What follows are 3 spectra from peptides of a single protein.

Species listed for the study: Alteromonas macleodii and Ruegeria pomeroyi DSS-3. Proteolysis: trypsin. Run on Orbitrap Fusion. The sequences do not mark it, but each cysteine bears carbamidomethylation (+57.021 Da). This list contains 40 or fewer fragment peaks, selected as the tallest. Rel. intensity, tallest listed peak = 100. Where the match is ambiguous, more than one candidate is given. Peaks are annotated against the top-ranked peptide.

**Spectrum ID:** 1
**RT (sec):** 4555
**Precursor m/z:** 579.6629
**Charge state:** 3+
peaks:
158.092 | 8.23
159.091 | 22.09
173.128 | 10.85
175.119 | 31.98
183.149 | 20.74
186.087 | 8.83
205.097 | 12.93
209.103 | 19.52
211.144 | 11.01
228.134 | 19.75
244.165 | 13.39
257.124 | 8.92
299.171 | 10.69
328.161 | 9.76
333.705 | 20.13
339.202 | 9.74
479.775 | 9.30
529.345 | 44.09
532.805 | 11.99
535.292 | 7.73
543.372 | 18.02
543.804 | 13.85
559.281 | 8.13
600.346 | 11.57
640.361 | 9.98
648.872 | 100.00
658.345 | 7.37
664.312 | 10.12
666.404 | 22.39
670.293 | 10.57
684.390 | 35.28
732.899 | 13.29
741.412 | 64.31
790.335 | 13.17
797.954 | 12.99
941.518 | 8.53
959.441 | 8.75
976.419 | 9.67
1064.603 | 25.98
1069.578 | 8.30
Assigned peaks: y1 +R (175.119); y4 +VIR (543.372); y9++ (479.775); y10++ +Q (543.804); y11++ +I (600.346); y12++ +P (648.872); y13++ +A (684.390); y14++ +N (741.412); y15++ +I (797.954); y1-NH3 (158.092); y9-NH3 (941.518); y10-NH3 (1069.578); y10-NH3++ (535.292); y12-NH3++ (640.361); y14-NH3++ (732.899); int PI-CO (183.149); int NA (186.087); int PI (211.144); int IN (228.134); int AIN (299.171); int PIQ (339.202)
Top candidate: AAINAPIQGTAADVIRR
Probability correct: 0.99
Probable co-eluting peptide: FGADAHAPGMLHGAILR, 3+, precursor 578.63. Ions: b2 (205.097); y5 (529.345); y6 (666.404); b7 (670.293); y10 (1064.603)

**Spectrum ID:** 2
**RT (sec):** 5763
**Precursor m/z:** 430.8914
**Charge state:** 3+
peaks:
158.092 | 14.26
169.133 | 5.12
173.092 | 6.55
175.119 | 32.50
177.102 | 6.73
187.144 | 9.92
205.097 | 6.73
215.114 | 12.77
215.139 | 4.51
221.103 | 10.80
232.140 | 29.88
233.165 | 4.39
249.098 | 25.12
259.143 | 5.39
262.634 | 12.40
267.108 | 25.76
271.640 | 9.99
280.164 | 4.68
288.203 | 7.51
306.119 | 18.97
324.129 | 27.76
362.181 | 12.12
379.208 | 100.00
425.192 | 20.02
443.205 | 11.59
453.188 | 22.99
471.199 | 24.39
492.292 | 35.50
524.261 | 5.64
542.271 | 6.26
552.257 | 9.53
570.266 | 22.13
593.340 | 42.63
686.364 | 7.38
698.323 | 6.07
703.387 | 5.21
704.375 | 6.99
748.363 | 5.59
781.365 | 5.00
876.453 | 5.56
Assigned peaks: y1 +R (175.119); y2 +G (232.140); y3 +F (379.208); y4 +L (492.292); y5 +T (593.340); b2 +EH (267.108); b3 +G (324.129); b4 +F (471.199); b5 +V (570.266); b6 +Q (698.323); y1-NH3 (158.092); y2-NH3 (215.114); y3-NH3 (362.181); y6-H2O (703.387); y6-NH3 (704.375); b2-H2O (249.098); b3-H2O (306.119); b4-H2O (453.188); b5-H2O (552.257); b7-H2O (781.365); a4 (443.205); a5 (542.271); int GF-CO (177.102); int TL-CO (187.144); int GF (205.097); int TL (215.139)
Top candidate: EHGFVQTLFGR
Probability correct: 0.99

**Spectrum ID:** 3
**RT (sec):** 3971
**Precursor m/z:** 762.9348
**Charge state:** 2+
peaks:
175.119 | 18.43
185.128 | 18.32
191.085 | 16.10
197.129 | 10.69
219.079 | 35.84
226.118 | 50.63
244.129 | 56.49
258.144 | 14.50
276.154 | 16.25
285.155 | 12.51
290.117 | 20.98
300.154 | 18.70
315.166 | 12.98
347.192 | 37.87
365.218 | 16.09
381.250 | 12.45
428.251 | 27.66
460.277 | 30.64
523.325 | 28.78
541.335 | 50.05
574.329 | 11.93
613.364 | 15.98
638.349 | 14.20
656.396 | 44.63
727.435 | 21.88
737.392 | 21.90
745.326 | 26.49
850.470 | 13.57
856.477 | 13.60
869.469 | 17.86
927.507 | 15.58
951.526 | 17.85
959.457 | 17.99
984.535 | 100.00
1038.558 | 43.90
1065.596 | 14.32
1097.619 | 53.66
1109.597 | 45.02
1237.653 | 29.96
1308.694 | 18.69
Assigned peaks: y2 +EK (276.154); y3 +A (347.192); y4 +I (460.277); y6 +PV (656.396); y7 +A (727.435); y8 +E (856.477); y9 +A (927.507); y10 +G (984.535); y11 +L (1097.619); y12++ +K (613.364); b2 +IA (185.128); b3 +D (300.154); b4 +K (428.251); b5 +L (541.335); b9 (869.469); b11 +PV (1065.596); y2-H2O (258.144); b5-H2O (523.325); int PV (197.129); int DK (244.129); int ADK (315.166); int APVI (381.250)
Top candidate: IADKLGAEAPVIAEK
Probability correct: 0.99

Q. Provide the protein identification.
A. DNA polymerase I (polA, Q5LLS7, Ruegeria pomeroyi).

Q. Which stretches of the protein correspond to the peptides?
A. IADKLGAEAPVIAEK (291-305), EHGFVQTLFGR (815-825), AAINAPIQGTAADVIRR (845-861).

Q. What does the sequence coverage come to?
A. Residues covered: 43; residues in the protein: 933; coverage: 5%.